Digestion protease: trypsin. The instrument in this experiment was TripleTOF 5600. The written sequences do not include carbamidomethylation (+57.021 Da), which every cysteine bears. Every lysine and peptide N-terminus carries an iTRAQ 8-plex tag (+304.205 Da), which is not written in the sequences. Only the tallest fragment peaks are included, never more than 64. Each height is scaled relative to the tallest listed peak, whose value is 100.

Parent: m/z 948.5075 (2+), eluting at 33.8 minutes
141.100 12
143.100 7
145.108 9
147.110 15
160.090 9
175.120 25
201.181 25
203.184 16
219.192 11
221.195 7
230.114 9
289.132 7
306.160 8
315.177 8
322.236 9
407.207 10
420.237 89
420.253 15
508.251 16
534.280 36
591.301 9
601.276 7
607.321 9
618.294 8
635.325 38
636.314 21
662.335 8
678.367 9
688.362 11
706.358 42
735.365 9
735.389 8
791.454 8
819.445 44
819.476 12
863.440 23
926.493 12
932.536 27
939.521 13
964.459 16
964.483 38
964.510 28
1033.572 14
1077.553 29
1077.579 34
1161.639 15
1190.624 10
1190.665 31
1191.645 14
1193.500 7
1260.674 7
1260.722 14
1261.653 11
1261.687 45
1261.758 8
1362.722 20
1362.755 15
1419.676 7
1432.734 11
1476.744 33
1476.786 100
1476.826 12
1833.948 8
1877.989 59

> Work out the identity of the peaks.
175.120: y1
230.114: internal TQ
289.132: y2-NH3
306.160: y2
407.207: y3
420.237: b1
508.251: y4
534.280: b2
618.294: b3-NH3
635.325: b3
636.314: y5
678.367: a4
688.362: b4-H2O
706.358: b4
735.389: y6
791.454: a5
819.445: b5
863.440: y7
932.536: b6
939.521: parent-H2O++
964.483: y8
1033.572: b7
1077.579: y9
1161.639: b8
1190.665: y10
1260.722: b9
1261.687: y11
1362.755: y12
1476.786: y13

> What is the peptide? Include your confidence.
DNTALLTQVQTTMR (very strong, 99%)